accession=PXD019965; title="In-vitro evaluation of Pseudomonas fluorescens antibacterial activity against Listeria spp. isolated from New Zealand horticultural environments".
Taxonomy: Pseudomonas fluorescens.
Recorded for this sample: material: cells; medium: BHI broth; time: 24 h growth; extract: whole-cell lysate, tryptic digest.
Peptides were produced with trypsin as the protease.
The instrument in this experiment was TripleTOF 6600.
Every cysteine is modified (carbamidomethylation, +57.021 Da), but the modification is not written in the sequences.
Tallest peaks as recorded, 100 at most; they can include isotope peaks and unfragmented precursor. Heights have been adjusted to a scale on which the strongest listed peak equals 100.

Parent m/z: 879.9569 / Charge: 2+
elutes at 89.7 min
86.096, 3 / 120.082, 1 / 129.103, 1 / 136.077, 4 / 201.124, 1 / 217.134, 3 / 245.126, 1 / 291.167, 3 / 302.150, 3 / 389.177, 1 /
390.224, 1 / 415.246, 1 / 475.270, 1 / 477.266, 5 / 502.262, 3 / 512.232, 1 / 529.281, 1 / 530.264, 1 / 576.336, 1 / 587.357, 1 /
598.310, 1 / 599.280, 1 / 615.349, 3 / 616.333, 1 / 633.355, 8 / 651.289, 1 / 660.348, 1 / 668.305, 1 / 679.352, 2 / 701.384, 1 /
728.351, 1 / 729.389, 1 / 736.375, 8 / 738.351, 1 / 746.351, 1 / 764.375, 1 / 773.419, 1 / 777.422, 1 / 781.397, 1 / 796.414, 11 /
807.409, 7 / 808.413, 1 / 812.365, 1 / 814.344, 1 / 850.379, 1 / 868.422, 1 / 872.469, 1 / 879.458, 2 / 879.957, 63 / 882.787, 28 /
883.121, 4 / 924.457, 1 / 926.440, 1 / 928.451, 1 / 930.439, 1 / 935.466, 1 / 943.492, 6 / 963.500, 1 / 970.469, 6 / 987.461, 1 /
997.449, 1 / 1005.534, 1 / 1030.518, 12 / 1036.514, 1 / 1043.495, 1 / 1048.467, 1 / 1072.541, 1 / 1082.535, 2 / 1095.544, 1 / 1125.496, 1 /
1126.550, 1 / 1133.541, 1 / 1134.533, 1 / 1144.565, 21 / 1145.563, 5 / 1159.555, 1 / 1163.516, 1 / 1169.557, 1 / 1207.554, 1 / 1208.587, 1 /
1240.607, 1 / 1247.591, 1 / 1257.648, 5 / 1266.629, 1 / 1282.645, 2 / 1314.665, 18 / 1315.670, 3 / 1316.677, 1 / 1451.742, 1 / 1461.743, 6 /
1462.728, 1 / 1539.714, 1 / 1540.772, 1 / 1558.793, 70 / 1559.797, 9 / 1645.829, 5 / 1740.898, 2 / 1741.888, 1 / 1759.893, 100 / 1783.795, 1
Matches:
1. ISPFGLNSFYGVSVSGK (prob. 99%)
Measured neutral mass: 1757.899 Da | Order not shown by the fragments: S13-V14, S15-K17
Assignments: {"86.096": "Imm-L/I", "120.082": "Imm-F", "129.103": "y1-H2O", "136.077": "Imm-Y", "201.124": "b2", "217.134": "int(PF-CO)", "245.126": "int(PF)", "291.167": "y3", "302.150": "int(PFG)", "477.266": "y5", "502.262": "b5", "576.336": "y6", "587.357": "a6", "615.349": "b6", "616.333": "y7-NH3", "633.355": "y7", "729.389": "b7", "796.414": "y8", "879.957": "p++", "943.492": "y9", "963.500": "b9", "1030.518": "y10", "1126.550": "b10", "1144.565": "y11", "1145.563": "y11 13C", "1240.607": "y12-NH3", "1257.648": "y12", "1282.645": "b12", "1314.665": "y13", "1315.670": "y13 13C", "1316.677": "y13 13C2", "1461.743": "y14", "1540.772": "y15-H2O", "1558.793": "y15", "1559.797": "y15 13C", "1645.829": "y16"}